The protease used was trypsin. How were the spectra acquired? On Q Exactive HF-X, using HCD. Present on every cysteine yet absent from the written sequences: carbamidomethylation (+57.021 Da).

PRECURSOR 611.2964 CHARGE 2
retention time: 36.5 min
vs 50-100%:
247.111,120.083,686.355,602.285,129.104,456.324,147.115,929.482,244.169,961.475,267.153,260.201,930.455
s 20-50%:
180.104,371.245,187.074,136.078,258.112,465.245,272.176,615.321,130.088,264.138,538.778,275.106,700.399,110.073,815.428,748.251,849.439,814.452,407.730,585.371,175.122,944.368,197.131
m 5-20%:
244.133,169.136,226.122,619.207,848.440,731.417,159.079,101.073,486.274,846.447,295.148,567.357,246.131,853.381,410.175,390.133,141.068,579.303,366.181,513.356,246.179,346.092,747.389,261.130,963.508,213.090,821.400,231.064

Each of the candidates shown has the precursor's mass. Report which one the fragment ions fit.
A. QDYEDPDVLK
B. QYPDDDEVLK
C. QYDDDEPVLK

C fits best. b and y ions matched: 3 for A, 3 for B and 7 for C.

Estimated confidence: almost certain, 99%
Assigned peaks:
| m/z | ion |
|---|---|
| 602.285 | p-H2O++ |
| 129.104 | y1-H2O |
| 456.324 | y4 |
| 147.115 | y1 |
| 260.201 | y2 |
| 930.455 | y8 |
| 136.078 | Imm-Y |
| 130.088 | y1-NH3 |
| 264.138 | a2 |
| 275.106 | b2-NH3 |
| 700.399 | y6 |
| 815.428 | y7 |
| 748.251 | b6-H2O |
| 585.371 | y5 |
| 944.368 | b8-H2O |
| 619.207 | b5-H2O |
| 101.073 | a1 |
| 567.357 | y5-H2O |
| 390.133 | b3-NH3 |
| 346.092 | int. DDD |